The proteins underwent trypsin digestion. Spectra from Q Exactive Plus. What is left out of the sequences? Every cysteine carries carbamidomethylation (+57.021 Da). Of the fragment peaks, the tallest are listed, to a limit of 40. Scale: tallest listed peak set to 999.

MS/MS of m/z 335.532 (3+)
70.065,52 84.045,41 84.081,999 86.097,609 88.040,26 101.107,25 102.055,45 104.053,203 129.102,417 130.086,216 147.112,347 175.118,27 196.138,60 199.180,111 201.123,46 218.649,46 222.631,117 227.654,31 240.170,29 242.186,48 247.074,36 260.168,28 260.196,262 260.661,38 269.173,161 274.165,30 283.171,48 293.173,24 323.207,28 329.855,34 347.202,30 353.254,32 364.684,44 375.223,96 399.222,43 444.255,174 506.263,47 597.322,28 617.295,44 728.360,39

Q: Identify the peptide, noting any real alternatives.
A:
1) KKLEMDLK (0.99)

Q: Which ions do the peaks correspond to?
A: {"Imm-E-18": 84.05, "Imm-K-17": 84.08, "Imm-L/I": 86.10, "Imm-D": 88.04, "a1": 101.11, "Imm-E": 102.06, "Imm-M": 104.05, "b2^2": 129.10, "y1-17": 130.09, "y1": 147.11, "b2-17": 240.17, "y2-18": 242.19, "int MD": 247.07, "y2": 260.20, "p-17^3": 329.86, "b3-17": 353.25, "b6-17^2": 364.68, "y3": 375.22, "y4": 506.26, "y5-18": 617.30, "b6-17": 728.36}